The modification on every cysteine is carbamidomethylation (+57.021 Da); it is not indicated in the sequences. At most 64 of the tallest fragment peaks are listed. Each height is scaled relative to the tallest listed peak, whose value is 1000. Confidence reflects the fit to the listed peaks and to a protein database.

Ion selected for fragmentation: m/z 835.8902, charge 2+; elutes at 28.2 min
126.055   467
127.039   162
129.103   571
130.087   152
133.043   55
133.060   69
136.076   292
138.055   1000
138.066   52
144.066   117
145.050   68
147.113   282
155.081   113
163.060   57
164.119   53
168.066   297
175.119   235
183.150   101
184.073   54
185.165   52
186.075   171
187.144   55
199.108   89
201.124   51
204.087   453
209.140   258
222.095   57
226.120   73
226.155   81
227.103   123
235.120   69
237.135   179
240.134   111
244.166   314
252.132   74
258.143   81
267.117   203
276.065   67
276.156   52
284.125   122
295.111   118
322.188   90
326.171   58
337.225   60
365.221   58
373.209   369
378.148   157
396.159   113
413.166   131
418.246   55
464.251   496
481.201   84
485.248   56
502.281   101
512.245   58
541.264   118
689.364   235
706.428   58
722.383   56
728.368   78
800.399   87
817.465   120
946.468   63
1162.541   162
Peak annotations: y1 at 147.113, y4 at 464.251, y6 at 689.364, y8 at 946.468, y10 at 1162.541, b2 at 295.111, b3 at 396.159, y1-H2O at 129.103, y1-NH3 at 130.087, y7-NH3 at 800.399, b3-H2O at 378.148, a2 at 267.117, imm. Y at 136.076
What it could be:
1. MYTLSEEQPQPGYK, probability 99%
PTMs: none; Molecular formula: C74H111N17O25S; Monoisotopic mass: 1669.7658 Da; Error: +0.0 ppm; Intensity explained: 30%; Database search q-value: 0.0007; Source protein: SCP domain-containing protein (M513_12787, A0A085NHY1); Species: Trichuris suis; Observed mass: 1669.766 Da

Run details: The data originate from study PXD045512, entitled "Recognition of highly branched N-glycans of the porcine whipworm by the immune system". This one is from Trichuris suis. SDS-PAGE band excised, reduced, alkylated, in-gel trypsin digestion; nano-LC on Acclaim PepMap C18 (25 cm) with acetonitrile/formic acid gradient; Q Exactive HF Orbitrap, positive mode, top-10 HCD data-dependent acquisition. Proteins were subjected to digestion with trypsin.